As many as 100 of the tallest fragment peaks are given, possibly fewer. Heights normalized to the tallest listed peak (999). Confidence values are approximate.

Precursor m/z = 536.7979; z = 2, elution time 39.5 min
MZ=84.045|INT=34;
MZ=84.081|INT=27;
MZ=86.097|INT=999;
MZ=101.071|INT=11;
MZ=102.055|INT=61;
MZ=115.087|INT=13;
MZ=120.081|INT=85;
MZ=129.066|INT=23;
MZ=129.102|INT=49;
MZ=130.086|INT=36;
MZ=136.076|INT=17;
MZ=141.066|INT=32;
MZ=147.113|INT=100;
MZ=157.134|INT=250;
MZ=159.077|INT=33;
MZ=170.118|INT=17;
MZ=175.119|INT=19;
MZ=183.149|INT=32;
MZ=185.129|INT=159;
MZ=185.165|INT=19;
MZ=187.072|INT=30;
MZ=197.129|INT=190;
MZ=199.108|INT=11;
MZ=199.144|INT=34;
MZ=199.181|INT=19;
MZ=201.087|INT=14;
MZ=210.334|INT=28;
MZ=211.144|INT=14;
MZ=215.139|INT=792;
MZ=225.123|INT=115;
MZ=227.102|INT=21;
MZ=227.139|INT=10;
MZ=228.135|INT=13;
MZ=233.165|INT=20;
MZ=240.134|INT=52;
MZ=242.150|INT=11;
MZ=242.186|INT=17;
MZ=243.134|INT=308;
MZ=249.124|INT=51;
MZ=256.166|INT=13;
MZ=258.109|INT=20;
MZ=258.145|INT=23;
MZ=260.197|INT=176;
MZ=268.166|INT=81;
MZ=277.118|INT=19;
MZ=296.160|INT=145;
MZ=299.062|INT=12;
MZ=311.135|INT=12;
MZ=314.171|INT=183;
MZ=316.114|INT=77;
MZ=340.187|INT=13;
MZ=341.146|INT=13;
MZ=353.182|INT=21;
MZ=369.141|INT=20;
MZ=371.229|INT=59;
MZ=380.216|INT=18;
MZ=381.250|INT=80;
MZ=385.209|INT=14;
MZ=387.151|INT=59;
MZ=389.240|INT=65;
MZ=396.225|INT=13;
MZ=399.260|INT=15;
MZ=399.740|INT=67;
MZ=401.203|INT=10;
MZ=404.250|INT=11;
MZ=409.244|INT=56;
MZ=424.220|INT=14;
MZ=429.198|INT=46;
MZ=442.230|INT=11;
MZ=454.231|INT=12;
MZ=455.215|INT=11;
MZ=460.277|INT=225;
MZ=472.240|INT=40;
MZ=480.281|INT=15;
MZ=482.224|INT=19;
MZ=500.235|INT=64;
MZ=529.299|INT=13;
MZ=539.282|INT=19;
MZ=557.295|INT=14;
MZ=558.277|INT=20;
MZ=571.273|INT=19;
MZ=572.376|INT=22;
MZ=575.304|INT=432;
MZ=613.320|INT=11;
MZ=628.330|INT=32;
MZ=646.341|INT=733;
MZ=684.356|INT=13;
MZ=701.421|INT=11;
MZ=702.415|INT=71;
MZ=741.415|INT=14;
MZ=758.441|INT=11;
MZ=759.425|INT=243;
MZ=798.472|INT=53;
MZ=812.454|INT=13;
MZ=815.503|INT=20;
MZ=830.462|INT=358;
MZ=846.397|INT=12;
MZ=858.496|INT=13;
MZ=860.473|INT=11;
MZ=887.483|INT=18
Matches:
1. AIDAIEAEIK - fairly confident
Elemental formula: C47H81N11O17; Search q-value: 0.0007; From protein: Serine/threonine-protein kinase A (spkA, Q9FAB3); Precursor neutral mass: 1071.581 Da; Order not shown by the fragments: A1-I2, D3-E6
Peak labels:
- immonium E-18, 84.045
- immonium K-17, 84.081
- immonium L/I, 86.097
- immonium E, 102.055
- y1-18, 129.102
- y1-17, 130.086
- y1, 147.113
- a2, 157.134
- b2, 185.129
- y2-18, 242.186
- y2, 260.197
- internal AIE-18, 296.160
- internal AIE, 314.171
- b4-18, 353.182
- y3-18, 371.229
- internal AIEA, 385.209
- y3, 389.240
- internal DAIE, 429.198
- y4, 460.277
- b6, 613.320
- b7, 684.356
Looks chimeric with: GSLIGIQGSLK, charge 2, m/z 536.82; its peaks: b3 258.145, y4 404.250, y7 702.415, y8 815.503

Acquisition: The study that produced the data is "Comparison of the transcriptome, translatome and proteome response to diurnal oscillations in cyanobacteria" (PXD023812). The sample is from Synechocystis sp. PCC 6803 substr. GT-I. Experimental condition: strain: PCC 6803 substrain GT-I; material: cells; medium: BG-11; setting: turbidostat photobioreactor, artificial day-night light regime, 7% CO2. Cleavage enzyme: trypsin. Measured on Q Exactive HF (HCD).